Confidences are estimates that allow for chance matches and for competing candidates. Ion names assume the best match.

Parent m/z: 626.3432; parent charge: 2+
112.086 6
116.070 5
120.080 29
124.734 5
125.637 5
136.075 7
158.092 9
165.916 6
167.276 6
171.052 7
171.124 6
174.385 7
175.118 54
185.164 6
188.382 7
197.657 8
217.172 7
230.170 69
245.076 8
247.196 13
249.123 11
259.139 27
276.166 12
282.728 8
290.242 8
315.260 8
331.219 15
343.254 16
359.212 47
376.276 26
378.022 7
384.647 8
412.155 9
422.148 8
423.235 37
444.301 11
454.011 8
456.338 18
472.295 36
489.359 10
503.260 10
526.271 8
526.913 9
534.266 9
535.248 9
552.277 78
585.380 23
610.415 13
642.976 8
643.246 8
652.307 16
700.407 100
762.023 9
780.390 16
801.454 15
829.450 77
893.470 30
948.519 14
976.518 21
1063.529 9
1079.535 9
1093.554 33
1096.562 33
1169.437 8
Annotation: 700.407 [b4+], 552.277 [y4+], 829.450 [b5+], 230.170 [whole tag], 175.118 [y1+], 359.212 [b1+], 423.235 [y3+], 472.295 [b2+], 893.470 [y7+], 120.080 [imm. F], 259.139 [y2-NH3+], 585.380 [b3+], 976.518 [b6+], 780.390 [y6+], 801.454 [a5+], 331.219 [a1+], 948.519 [a6+], 276.166 [y2+], 444.301 [a2+], 249.123 [FT internal], 535.248 [y4-NH3+], 534.266 [y4-H2O+], 158.092 [y1-NH3+], 245.076 [DE internal], 112.086 [imm. R-NH3]
Best hit: [+229.1629]-EILDEFTR - 99%
Modifications: a TMT 6/10/11-plex tag on the N-terminus
Formula: C53[13C]4H91N12[15N]O18
Calculated mass: 1250.6710 Da
Share of listed intensity explained: 66%
Bond coverage: 7 of 7
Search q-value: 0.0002
Neutral mass: 1250.672 Da

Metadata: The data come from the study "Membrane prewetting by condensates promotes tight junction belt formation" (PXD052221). The sample was prepared from Canis lupus familiaris. Sample conditions: strain: MDCK-II. The enzyme used for digestion was trypsin. Which instrument? Orbitrap Fusion Lumos.